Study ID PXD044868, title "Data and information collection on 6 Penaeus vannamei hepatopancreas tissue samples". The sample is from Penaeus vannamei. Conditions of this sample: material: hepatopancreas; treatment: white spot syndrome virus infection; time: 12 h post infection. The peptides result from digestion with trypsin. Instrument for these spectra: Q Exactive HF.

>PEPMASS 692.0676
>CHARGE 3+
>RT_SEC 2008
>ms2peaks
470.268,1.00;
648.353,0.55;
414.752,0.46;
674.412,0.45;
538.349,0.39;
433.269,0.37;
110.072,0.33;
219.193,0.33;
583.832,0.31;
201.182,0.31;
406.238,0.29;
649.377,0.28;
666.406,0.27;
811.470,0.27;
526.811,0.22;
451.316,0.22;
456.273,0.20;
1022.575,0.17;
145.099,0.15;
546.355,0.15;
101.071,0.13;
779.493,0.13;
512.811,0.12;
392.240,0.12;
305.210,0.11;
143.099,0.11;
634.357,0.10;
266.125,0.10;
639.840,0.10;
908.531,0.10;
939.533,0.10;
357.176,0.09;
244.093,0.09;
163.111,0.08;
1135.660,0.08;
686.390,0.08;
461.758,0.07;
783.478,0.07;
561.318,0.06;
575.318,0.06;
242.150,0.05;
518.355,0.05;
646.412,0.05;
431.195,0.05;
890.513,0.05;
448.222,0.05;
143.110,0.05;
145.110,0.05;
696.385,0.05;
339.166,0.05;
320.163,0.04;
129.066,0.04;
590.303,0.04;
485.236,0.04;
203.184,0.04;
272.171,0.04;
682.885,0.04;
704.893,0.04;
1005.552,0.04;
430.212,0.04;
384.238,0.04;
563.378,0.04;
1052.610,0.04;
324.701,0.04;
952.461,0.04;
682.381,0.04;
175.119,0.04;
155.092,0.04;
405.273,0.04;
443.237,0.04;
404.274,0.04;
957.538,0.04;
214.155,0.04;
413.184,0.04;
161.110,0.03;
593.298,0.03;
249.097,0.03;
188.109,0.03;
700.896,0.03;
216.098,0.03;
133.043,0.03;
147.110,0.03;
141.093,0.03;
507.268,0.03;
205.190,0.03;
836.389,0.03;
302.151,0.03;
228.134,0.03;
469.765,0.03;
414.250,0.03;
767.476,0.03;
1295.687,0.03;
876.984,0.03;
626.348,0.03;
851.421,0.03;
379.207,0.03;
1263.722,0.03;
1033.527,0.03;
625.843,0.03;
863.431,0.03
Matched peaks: y_1 451.316 | y_2 538.349 | y_3 666.406 | y_4 779.493 | y_5 908.531 | y_6 1022.575 | y_7 1135.660 | y_8 1263.722 | y_9(2+) 700.896 | b_1 433.269 | b_2 546.355 | b_3 674.412 | b_4 811.470 | b_4(2+) 406.238 | b_5 939.533 | b_5(2+) 470.268 | b_6 1052.610 | b_6(2+) 526.811 | b_7(2+) 583.832 | b_8 1295.687 | b_8(2+) 648.353 | b_9(2+) 704.893 | y_3-NH3 649.377 | y_3-H2O(2+) 324.701 | y_5-H2O 890.513 | y_6-NH3 1005.552 | b_5-NH3(2+) 461.758 | b_7-NH3(2+) 575.318 | b_8-NH3(2+) 639.840 | b_9-NH3(2+) 696.385 | a_1 405.273 | a_2 518.355 | a_3 646.412 | a_4 783.478 | prec-NH3(3+) 686.390 | int LQ-CO 214.155 | int QS 216.098 | int IN 228.134 | int LQ 242.150 | int NE 244.093 | int QH 266.125 | int INE-H2O 339.166 | int INE 357.176 | int LQH 379.207 | int QINE 485.236 | int LQHQ 507.268 | immonium Q 101.071 | immonium H 110.072 | whole tag 305.210
Peptide candidates:
  [iTRAQ8plex]-QLQHQINEIQSK[iTRAQ8plex] (confidence 99%)
Mods: an iTRAQ 8-plex tag on the N-terminus and an iTRAQ 8-plex tag on K12
Explained intensity: 68%
Protein's organism: Penaeus vannamei
Precursor neutral mass: 2073.181 Da